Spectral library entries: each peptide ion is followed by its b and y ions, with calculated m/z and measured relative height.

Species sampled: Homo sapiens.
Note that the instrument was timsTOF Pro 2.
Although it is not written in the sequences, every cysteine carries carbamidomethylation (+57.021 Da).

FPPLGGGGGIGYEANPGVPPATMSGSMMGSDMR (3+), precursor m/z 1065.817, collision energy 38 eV
565.24 <449> <y5+>
696.28 <258> <y6+>
778.32 <999> <y15++>
853.46 <494> <b10+>
904.89 <763> <y18++>
1058.41 <662> <y10+>

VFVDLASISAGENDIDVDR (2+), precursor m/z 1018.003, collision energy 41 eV
504.24 <398> <y4+>
574.32 <269> <b5+>
645.36 <483> <b6+>
845.48 <279> <b8+>
846.40 <999> <y7+>
1032.46 <344> <y9+>
1190.53 <107> <y11+>
1303.61 <451> <y12+>
1390.64 <408> <y13+>

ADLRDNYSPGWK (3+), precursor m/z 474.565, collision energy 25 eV
244.14 <460> <y4++>
333.19 <116> <y2+>
343.17 <270> <b6++>
390.21 <386> <y3+>
424.70 <394> <b7++>
468.21 <216> <b8++>
487.27 <684> <y4+>
516.74 <344> <b9++>
561.77 <336> <y9++>
571.28 <182> <b5+>
574.30 <576> <y5+>
618.31 <423> <y10++>
675.83 <485> <y11++>
685.33 <999> <b6+>
737.36 <191> <y6+>
848.39 <124> <b7+>
851.40 <129> <y7+>
935.42 <236> <b8+>

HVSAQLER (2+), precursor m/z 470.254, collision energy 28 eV
237.13 <130> <b2+>
324.17 <91> <b3+>
417.25 <87> <y3+>
523.26 <109> <b5+>
545.30 <63> <y4+>
616.34 <101> <y5+>
636.35 <116> <b6+>
703.37 <999> <y6+>
765.39 <87> <b7+>
802.44 <784> <y7+>

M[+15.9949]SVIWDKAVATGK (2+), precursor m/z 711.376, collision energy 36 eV
204.13 <526> <y2+>
235.07 <535> <b2+>
305.18 <377> <y3+>
334.14 <850> <b3+>
376.22 <999> <y4+>
447.23 <789> <b4+>
475.29 <639> <y5+>
546.32 <675> <y6+>
633.31 <605> <b5+>
674.42 <850> <y7+>
748.33 <228> <b6+>
789.45 <876> <y8+>
876.43 <193> <b7+>
947.47 <114> <b8+>
975.53 <403> <y9+>
1046.53 <789> <b9+>
1088.61 <535> <y10+>
1187.68 <394> <y11+>
1218.62 <184> <b11+>
1274.71 <184> <y12+>

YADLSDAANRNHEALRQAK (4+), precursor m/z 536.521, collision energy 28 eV
350.13 <523> <b3+>
502.31 <365> <y4+>
539.25 <172> <b10++>
611.84 <420> <y10++>
665.28 <324> <b6+>
668.86 <427> <y11++>
686.43 <407> <y6+>
704.38 <262> <y12++>
739.90 <882> <y13++>
797.41 <703> <y14++>
815.47 <317> <y7+>
840.93 <999> <y15++>
897.47 <344> <y16++>
954.99 <489> <y17++>

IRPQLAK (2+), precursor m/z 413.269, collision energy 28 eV
218.15 <85> <y2+>
270.19 <163> <b2+>
331.23 <185> <y3+>
367.25 <155> <b3+>
459.29 <185> <y4+>
495.30 <999> <b4+>
556.35 <363> <y5+>
608.39 <628> <b5+>
679.42 <626> <b6+>
712.45 <183> <y6+>

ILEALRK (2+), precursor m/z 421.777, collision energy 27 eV
227.18 <218> <b2+>
356.22 <350> <b3+>
416.30 <238> <y3+>
487.34 <411> <y4+>
616.38 <999> <y5+>
729.46 <493> <y6+>

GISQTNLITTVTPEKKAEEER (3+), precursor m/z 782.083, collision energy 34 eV
258.14 <178> <b3+>
386.20 <335> <b4+>
445.24 <568> <y7++>
487.25 <848> <b5+>
558.29 <759> <y9++>
601.29 <342> <b6+>
608.81 <431> <y10++>
633.28 <301> <y5+>
658.35 <308> <y11++>
708.87 <424> <y12++>
714.38 <424> <b7+>
759.39 <479> <y13++>
815.94 <999> <y14++>
827.46 <329> <b8+>
872.48 <404> <y15++>
928.51 <287> <b9+>
929.50 <185> <y16++>
980.02 <410> <y17++>
1044.05 <500> <y18++>
1087.57 <376> <y19++>
1115.57 <267> <y9+>
1216.62 <82> <y10+>
1229.67 <417> <b12+>
1517.78 <287> <y13+>

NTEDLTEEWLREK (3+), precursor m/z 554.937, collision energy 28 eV
216.10 <200> <b2+>
345.14 <137> <b3+>
366.21 <137> <y5++>
430.73 <163> <y6++>
432.26 <109> <y3+>
460.17 <94> <b4+>
495.26 <131> <y7++>
545.34 <115> <y4+>
545.78 <187> <y8++>
573.25 <111> <b5+>
602.32 <664> <y9++>
659.84 <999> <y10++>
694.33 <146> <b11++>
724.36 <953> <y11++>
731.42 <202> <y5+>
758.85 <144> <b12++>
774.88 <520> <y12++>
860.46 <261> <y6+>
932.38 <100> <b8+>
989.51 <220> <y7+>
1090.55 <168> <y8+>
1118.46 <48> <b9+>
1203.64 <39> <y9+>
1318.66 <44> <y10+>

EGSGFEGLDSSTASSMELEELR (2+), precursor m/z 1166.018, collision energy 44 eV
417.25 <595> <y3+>
478.19 <999> <b5+>
546.29 <584> <y4+>
607.24 <627> <b6+>
659.37 <627> <y5+>
664.26 <244> <b7+>
777.34 <531> <b8+>
788.41 <468> <y6+>
892.37 <468> <b9+>
979.40 <255> <b10+>
1093.52 <606> <y9+>
1164.56 <117> <y10+>
1167.48 <957> <b12+>
1238.52 <117> <b13+>
1412.58 <213> <b15+>
1439.67 <330> <y13+>
1554.70 <361> <y14+>

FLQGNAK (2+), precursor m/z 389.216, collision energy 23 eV
261.16 <156> <b2+>
389.21 <90> <y4+>
389.22 <94> <b3+>
446.24 <31> <b4+>
517.27 <41> <y5+>
560.28 <109> <b5+>
630.36 <999> <y6+>

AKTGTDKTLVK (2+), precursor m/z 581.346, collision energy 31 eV
702.38 <530> <b7+>
703.43 <772> <y6+>
804.48 <696> <y7+>
861.50 <636> <y8+>
962.55 <999> <y9+>
1015.58 <333> <b10+>